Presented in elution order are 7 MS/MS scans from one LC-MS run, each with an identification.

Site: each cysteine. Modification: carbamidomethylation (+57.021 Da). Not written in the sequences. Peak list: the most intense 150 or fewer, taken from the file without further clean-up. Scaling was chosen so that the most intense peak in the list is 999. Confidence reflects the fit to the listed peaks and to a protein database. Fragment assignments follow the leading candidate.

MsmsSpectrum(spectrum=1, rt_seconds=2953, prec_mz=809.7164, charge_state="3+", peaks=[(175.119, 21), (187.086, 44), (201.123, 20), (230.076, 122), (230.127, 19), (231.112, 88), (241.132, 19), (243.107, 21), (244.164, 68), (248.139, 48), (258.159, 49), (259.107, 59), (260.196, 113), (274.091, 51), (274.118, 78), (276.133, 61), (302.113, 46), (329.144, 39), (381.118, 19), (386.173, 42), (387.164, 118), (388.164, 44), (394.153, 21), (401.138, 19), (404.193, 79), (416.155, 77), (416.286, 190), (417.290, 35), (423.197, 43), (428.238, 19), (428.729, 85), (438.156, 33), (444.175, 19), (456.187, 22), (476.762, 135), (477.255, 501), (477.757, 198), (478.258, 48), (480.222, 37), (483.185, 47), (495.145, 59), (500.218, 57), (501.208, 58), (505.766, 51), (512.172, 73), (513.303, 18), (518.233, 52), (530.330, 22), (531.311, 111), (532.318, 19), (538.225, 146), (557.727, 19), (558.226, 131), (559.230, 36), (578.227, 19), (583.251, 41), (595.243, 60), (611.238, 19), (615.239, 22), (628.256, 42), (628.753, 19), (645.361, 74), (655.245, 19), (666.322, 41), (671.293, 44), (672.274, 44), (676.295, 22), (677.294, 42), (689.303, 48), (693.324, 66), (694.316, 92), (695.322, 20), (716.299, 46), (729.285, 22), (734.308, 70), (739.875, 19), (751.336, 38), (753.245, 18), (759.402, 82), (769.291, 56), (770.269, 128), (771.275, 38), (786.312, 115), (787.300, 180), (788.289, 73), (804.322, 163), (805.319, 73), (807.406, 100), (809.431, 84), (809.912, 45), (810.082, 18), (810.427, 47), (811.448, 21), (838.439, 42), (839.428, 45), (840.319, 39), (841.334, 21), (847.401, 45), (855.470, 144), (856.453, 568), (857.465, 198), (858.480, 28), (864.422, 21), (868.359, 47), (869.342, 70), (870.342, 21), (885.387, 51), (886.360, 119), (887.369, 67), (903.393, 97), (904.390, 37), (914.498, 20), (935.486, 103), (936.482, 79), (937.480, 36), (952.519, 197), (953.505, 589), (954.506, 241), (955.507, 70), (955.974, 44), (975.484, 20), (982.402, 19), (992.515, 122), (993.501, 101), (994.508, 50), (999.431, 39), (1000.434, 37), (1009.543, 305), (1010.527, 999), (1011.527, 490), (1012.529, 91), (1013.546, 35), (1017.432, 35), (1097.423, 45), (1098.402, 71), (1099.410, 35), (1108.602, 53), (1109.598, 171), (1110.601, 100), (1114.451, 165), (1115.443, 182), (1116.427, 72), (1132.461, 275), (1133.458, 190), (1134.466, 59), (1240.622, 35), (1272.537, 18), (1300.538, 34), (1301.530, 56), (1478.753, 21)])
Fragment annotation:
y2	260.20
y4	416.29
y5	531.31
y6	645.36
y7	759.40
y8	856.45
y8^2+	428.73
y9	953.51
y9^2+	477.26
y10	1010.53
y10^2+	505.77
y11	1109.60
b2	276.13
b3	404.19
b4	518.23
b6	689.30
b7	804.32
b8	903.39
b9	1017.43
b10	1132.46
y8-NH3	839.43
y10-NH3	993.50
b2-NH3	259.11
b3-NH3	387.16
b4-H2O	500.22
b4-NH3	501.21
b5-NH3	558.23
b6-H2O	671.29
b6-NH3	672.27
b7-H2O	786.31
b7-NH3	787.30
b8-H2O	885.39
b8-NH3	886.36
b9-H2O	999.43
b10-H2O	1114.45
b10-NH3	1115.44
b11-H2O	1300.54
b11-NH3	1301.53
a2	248.14
ND internal	230.08
QN internal	243.11
DW-CO internal	274.12
DW internal	302.11
NDV internal	329.14
NGND internal	401.14
NDW internal	416.16
PPNN internal	423.20
PPNNN[+0.9840] internal	538.23
PPNNN[+0.9840]G internal	595.24
b3-NH3 iso1	388.16
y4 iso1	417.29
y9^2+ iso1	477.76
y9^2+ iso2	478.26
y5 iso1	532.32
b5-NH3 iso1	559.23
b7 iso1	805.32
b8-NH3 iso1	887.37
b8 iso1	904.39
y9 iso1	954.51
y9 iso2	955.51
y10-NH3 iso1	994.51
b9-H2O iso1	1000.43
y10 iso1	1011.53
y10 iso2	1012.53
y11 iso1	1110.60
b10 iso1	1133.46
b10 iso2	1134.47
Hits:
#1 QFQNGNDVNDWVGPPNNN[+0.9840]GVIK (90%)
#2 QFQNGNDVNDWVGPPNN[+0.9840]NGVIK (5%)

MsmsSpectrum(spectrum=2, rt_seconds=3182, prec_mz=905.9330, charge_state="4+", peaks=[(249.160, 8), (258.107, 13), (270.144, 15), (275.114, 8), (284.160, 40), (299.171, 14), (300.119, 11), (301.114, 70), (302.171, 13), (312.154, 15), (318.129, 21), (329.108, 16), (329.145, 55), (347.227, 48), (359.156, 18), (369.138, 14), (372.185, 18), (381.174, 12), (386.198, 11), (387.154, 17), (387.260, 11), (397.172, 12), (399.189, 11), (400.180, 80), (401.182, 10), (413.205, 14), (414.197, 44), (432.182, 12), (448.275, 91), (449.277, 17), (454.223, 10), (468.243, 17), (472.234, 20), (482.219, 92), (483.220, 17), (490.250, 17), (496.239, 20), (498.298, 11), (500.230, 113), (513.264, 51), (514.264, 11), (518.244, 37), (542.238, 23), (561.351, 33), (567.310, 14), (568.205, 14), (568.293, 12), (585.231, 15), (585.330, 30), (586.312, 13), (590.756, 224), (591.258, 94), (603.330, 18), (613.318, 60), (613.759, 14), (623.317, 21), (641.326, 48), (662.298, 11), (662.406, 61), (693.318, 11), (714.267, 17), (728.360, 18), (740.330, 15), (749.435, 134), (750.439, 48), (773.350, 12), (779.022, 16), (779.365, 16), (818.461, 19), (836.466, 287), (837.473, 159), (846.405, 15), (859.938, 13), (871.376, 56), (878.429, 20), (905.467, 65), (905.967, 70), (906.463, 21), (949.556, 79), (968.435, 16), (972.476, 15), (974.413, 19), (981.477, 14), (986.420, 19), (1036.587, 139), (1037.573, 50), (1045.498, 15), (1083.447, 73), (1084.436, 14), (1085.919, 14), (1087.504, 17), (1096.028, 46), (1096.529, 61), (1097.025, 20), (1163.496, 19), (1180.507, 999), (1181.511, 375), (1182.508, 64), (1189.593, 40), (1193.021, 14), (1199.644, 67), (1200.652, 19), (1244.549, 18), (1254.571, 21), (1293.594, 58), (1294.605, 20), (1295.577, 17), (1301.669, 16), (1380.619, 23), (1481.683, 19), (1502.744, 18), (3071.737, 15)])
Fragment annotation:
y3	347.23
y4	448.28
y5	561.35
y6	662.41
y7	749.44
y8	836.47
y9	949.56
y10	1036.59
y11	1199.64
y14	1502.74
y19^2+	1045.50
y20^2+	1096.03
b3	329.15
b4	400.18
b5	513.26
b6	641.33
b7	728.36
y8-H2O	818.46
y18-NH3^2+	972.48
y20-NH3^2+	1087.50
y28-NH3^2+	1481.68
b5-NH3	496.24
b6-H2O	623.32
b10-H2O	968.44
a4	372.19
STL-H2O internal	284.16
NAL internal	299.17
DNA internal	301.11
STL internal	302.17
TEQ internal	359.16
DNAL internal	414.20
b4 iso1	401.18
y4 iso1	449.28
b5 iso1	514.26
y7 iso1	750.44
y8 iso1	837.47
y20^2+ iso1	1096.53
y20^2+ iso2	1097.03
y11 iso1	1200.65
Hits:
#1 VDNALQSGNSQESVTEQDSKDSTYSLSSTLTLSK as its M+1 isotope (85%)

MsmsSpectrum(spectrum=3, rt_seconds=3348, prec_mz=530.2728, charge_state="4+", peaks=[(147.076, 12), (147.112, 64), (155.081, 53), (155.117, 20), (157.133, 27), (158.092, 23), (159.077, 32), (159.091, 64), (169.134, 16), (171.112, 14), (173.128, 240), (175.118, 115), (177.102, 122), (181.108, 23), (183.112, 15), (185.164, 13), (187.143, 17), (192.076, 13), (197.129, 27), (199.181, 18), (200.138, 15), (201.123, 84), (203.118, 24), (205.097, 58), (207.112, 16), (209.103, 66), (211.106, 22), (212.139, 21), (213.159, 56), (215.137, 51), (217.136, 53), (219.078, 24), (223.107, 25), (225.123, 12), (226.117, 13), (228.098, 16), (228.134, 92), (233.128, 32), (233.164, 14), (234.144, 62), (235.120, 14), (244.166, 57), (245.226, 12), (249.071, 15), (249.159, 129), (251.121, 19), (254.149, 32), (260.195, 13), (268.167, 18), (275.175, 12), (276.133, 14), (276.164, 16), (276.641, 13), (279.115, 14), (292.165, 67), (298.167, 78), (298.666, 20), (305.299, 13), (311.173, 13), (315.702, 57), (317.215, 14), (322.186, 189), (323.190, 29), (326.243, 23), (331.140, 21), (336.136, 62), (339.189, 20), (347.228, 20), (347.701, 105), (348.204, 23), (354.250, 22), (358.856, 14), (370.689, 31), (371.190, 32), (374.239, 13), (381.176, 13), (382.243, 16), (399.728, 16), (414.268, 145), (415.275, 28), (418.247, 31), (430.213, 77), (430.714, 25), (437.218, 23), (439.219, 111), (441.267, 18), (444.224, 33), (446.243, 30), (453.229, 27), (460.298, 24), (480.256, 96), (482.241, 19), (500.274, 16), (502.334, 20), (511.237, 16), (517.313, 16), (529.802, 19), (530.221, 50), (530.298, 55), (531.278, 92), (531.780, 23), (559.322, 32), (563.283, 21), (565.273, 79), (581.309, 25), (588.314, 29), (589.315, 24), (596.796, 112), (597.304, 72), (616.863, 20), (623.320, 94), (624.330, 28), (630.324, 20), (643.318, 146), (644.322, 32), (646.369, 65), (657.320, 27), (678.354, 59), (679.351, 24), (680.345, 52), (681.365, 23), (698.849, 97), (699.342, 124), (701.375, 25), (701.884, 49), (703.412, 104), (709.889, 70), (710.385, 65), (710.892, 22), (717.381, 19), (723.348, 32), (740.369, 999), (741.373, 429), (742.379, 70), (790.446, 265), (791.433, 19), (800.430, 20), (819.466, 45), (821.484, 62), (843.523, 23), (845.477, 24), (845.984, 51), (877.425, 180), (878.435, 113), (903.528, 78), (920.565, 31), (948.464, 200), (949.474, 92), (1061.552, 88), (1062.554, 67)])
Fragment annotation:
y1	175.12
y2	276.16
y4	480.26
y5	643.32
y6	740.37
y6^2+	370.69
y7	877.43
y7^2+	439.22
y8	948.46
y9	1061.55
y10^2+	596.80
y12^2+	698.85
b5	623.32
y1-NH3	158.09
y3-H2O^2+	203.12
y6-NH3	723.35
y7-H2O^2+	430.21
b5-CH4SO	559.32
a2	249.16
AVG internal	228.13
LAH internal	322.19
GFM internal	336.14
KM[+15.9949]AV internal	446.24
MLAH internal	453.23
LAH internal iso1	323.19
y7-H2O^2+ iso1	430.71
y10^2+ iso1	597.30
y5 iso1	644.32
y6 iso1	741.37
y6 iso2	742.38
y7 iso1	878.44
y8 iso1	949.47
y9 iso1	1062.55
Hits:
#1 LYKM[+15.9949]AVGFMLAHPYGFTR (99%)

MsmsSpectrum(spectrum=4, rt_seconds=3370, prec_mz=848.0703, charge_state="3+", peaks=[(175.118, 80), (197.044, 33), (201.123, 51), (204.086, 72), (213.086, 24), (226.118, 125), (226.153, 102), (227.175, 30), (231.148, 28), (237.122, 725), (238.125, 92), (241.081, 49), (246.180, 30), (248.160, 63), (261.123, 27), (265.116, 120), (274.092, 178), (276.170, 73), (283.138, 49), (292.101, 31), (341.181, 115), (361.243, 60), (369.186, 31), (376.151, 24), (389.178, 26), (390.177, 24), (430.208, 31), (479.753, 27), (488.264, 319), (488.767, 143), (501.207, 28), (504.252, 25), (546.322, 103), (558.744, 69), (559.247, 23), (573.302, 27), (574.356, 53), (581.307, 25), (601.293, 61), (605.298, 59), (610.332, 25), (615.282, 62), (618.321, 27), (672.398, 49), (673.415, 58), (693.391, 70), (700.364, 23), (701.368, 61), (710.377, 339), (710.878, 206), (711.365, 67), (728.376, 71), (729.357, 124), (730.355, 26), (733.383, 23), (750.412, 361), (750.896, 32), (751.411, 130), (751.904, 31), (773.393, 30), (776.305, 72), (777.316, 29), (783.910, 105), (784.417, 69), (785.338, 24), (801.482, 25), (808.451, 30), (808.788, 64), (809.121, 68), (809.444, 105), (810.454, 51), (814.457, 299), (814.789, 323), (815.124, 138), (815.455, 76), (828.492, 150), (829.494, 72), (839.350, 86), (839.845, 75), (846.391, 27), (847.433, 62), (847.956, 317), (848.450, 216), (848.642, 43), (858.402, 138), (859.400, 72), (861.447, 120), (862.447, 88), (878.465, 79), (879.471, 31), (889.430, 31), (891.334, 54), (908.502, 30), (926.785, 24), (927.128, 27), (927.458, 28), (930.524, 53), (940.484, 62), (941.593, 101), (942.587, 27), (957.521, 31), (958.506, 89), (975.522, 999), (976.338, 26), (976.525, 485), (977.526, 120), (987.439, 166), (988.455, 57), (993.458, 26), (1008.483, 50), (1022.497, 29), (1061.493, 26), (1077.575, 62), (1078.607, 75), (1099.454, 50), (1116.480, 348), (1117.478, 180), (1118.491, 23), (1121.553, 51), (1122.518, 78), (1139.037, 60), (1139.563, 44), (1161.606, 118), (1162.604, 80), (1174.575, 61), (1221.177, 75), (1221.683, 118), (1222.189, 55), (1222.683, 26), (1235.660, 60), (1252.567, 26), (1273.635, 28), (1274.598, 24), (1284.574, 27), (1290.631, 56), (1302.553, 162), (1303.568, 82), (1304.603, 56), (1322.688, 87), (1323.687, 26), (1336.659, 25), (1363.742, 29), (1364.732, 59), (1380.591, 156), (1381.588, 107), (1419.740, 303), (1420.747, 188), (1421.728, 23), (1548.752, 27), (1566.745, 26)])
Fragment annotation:
y2	248.16
y3	361.24
y5	546.32
y6	693.39
y7	750.41
y8	878.47
y9	975.52
y9^2+	488.26
y10	1161.61
y10^2+	581.31
y11	1290.63
y13	1548.75
y19^2+	1139.04
b2	265.12
b5	605.30
b8	993.46
b9	1122.52
b11	1380.59
y7-NH3	733.38
y8-NH3	861.45
y9-H2O	957.52
y9-NH3	958.51
y9-NH3^2+	479.75
y11-NH3	1273.64
a2	237.12
PQG internal	283.14
PKD internal	341.18
DPY internal	376.15
PYQ internal	389.18
QGFG internal	390.18
PQGF internal	430.21
PKDPY internal	601.29
PQGFGQ internal	615.28
PKDPYQ internal	729.36
PYQEEE internal	776.31
a2 iso1	238.13
y9^2+ iso1	488.77
PKDPYQ internal iso1	730.36
y7 iso1	751.41
y8-NH3 iso1	862.45
y8 iso1	879.47
y9 iso1	976.53
y9 iso2	977.53
y10 iso1	1162.60
b11 iso1	1381.59
Hits:
#1 TYPKDPYQEEEWPQGFGQLTK as its M+1 isotope (90%)

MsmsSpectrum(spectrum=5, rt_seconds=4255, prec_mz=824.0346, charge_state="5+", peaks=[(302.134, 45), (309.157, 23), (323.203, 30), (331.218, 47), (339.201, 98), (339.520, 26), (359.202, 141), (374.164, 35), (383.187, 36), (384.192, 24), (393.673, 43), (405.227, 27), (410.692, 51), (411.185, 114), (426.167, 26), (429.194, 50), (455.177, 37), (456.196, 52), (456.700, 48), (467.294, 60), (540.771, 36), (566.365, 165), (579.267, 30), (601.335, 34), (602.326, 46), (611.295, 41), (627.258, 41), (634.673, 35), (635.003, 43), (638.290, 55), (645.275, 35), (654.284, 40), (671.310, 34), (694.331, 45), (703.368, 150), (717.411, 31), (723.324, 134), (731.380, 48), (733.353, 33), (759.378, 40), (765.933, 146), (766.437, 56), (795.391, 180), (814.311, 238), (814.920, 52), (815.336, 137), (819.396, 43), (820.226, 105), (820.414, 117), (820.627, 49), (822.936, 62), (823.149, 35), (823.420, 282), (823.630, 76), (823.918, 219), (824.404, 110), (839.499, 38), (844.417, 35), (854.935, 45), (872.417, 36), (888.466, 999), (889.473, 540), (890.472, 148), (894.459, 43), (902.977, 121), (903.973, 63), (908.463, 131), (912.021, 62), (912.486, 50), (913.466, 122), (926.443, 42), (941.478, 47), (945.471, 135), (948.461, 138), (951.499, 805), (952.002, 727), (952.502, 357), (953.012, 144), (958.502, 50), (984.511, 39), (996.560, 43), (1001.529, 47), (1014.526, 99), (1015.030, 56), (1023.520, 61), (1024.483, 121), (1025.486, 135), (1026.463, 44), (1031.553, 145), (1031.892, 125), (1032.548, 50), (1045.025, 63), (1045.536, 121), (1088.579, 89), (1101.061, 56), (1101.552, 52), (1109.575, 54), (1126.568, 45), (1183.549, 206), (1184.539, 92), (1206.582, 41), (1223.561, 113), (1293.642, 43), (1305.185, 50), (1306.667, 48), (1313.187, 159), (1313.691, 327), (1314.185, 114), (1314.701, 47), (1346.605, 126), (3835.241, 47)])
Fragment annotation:
y2	331.22
y12^2+	717.41
y13^2+	765.93
y15^2+	902.98
y15^3+	602.33
y16^2+	951.50
y16^3+	634.67
y22^2+	1313.19
b3	411.19
b8^2+	456.20
b9	1024.48
b18^2+	1014.53
y15-NH3^2+	894.46
b5-H2O	579.27
a3	383.19
p-H2O^5+	820.23
p-NH3^5+	820.41
PLQ internal	339.20
PLQK internal	467.29
b8^2+ iso1	456.70
y16^3+ iso1	635.00
y13^2+ iso1	766.44
y16^2+ iso1	952.00
y16^2+ iso2	952.50
y16^2+ iso3	953.01
b18^2+ iso1	1015.03
b9 iso1	1025.49
y22^2+ iso1	1313.69
y22^2+ iso2	1314.19
Hits:
#1 CLHSVGCPLPLQKPLVNNWPCNPELTLIAHLPDRR as its M+1 isotope (90%)

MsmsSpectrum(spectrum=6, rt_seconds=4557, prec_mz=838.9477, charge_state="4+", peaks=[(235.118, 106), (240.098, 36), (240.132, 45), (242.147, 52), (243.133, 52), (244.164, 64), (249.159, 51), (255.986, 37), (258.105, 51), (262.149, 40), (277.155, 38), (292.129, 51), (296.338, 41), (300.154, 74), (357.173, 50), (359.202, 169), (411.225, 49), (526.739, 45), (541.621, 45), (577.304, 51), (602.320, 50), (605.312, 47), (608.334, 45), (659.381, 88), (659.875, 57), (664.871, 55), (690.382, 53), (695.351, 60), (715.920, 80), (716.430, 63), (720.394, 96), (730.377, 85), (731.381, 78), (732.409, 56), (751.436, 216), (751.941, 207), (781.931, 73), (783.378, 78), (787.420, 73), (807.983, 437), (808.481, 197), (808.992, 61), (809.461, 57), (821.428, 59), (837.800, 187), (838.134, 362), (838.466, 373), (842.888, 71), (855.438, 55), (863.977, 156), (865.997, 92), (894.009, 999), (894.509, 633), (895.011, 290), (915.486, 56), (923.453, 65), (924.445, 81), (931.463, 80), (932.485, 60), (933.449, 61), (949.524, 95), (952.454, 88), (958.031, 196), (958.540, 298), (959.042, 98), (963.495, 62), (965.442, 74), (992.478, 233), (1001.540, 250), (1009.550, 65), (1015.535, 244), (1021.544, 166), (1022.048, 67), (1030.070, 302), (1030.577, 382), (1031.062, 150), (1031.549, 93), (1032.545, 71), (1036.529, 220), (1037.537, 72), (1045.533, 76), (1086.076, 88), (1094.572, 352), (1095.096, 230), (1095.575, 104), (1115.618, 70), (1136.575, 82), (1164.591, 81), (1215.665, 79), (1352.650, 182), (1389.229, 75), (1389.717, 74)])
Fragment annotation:
y2	262.15
y6	720.39
y11^2+	659.38
y12^2+	715.92
y13^2+	751.44
y14^2+	807.98
y16^2+	894.01
y17^2+	958.03
y18^2+	1001.54
y19^2+	1030.07
y20^2+	1094.57
b8	923.45
b9	1036.53
b10	1164.59
b14^2+	783.38
y17-NH3^2+	949.52
y19-NH3^2+	1021.54
y20-NH3^2+	1086.08
b18-H2O^2+	952.45
PH internal	235.12
QE-H2O internal	240.10
LQ internal	242.15
QE internal	258.11
DIA internal	300.15
GDIA internal	357.17
y13^2+ iso1	751.94
y14^2+ iso1	808.48
y16^2+ iso1	894.51
y16^2+ iso2	895.01
y17^2+ iso1	958.54
y17^2+ iso2	959.04
y19-NH3^2+ iso1	1022.05
y19^2+ iso1	1030.58
b9 iso1	1037.54
Hits:
#1 DIIPHPSYLQEGSQGDIALLQLSRPITFSR as its M+1 isotope (90%)

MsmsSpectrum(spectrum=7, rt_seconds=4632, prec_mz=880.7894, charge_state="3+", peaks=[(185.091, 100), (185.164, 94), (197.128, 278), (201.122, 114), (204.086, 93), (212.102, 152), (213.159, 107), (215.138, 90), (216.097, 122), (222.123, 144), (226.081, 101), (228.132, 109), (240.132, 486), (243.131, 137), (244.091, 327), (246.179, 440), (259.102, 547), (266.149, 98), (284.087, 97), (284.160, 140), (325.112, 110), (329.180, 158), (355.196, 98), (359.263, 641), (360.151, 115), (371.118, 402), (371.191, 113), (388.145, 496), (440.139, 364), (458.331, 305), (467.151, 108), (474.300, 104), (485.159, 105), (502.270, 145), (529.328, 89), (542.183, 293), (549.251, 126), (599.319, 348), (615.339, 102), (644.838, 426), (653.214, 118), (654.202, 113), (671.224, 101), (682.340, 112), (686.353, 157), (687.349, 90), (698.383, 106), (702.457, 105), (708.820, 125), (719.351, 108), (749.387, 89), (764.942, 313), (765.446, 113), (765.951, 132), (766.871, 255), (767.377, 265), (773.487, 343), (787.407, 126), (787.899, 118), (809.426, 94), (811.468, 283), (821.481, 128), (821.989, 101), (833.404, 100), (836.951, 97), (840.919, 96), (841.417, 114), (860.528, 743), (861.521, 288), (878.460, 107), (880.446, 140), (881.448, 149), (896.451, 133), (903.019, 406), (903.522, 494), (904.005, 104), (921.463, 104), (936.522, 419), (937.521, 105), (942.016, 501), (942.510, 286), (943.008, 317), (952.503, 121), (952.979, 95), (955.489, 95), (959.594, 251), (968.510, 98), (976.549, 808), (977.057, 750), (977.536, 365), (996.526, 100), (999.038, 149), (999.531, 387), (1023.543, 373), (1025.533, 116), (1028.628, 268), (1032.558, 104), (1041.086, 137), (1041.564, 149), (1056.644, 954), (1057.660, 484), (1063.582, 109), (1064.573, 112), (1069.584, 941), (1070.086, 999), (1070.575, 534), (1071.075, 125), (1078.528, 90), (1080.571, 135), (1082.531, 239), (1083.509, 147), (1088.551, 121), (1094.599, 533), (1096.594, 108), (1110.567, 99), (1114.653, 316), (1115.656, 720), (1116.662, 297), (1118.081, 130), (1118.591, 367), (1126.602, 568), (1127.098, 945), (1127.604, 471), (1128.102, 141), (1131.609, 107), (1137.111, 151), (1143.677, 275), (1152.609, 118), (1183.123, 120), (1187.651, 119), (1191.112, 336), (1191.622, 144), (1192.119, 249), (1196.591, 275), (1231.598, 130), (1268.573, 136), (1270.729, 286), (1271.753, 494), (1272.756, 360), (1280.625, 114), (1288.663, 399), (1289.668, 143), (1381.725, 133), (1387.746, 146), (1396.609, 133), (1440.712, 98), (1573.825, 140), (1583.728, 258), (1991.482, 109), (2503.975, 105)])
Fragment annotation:
y2	246.18
y3	359.26
y4	458.33
y6	702.46
y7	773.49
y8	860.53
y9	959.59
y10	1056.64
y11	1143.68
y14^2+	764.94
y15^2+	821.48
y16^2+	903.02
y17^2+	976.55
y18^2+	1041.09
y19^2+	1069.58
y20^2+	1126.60
y21^2+	1191.11
b3	259.10
b4	388.15
y18-NH3^2+	1032.56
y20-NH3^2+	1118.08
b4-NH3	371.12
b5-NH3	485.16
b6-NH3	542.18
b7-NH3	671.22
a4	360.15
p^3+	880.45
SPV-H2O internal	266.15
SPV internal	284.16
PVSA internal	355.20
SPVS internal	371.19
PVSAML internal	599.32
y14^2+ iso1	765.45
y14^2+ iso2	765.95
y15^2+ iso1	821.99
y16^2+ iso1	903.52
y17^2+ iso1	977.06
y19^2+ iso1	1070.09
y20-NH3^2+ iso1	1118.59
y20^2+ iso1	1127.10
y20^2+ iso2	1127.60
y20^2+ iso3	1128.10
y21^2+ iso1	1191.62
y21^2+ iso2	1192.12
Hits:
#1 SGNENGEFYLRQTSPVSAMLVLVK as its M+1 isotope (90%)

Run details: Sample species: Homo sapiens. Urine samples processed on a 96-well MStern blot plate were analysed by proteomics to discover urinary biomarkers of ovarian cyst. Recorded for this sample: material: urine; method: MStern blot, Q Exactive, 75 min gradient, DDA. Digestion was done with trypsin. Frag. method: HCD.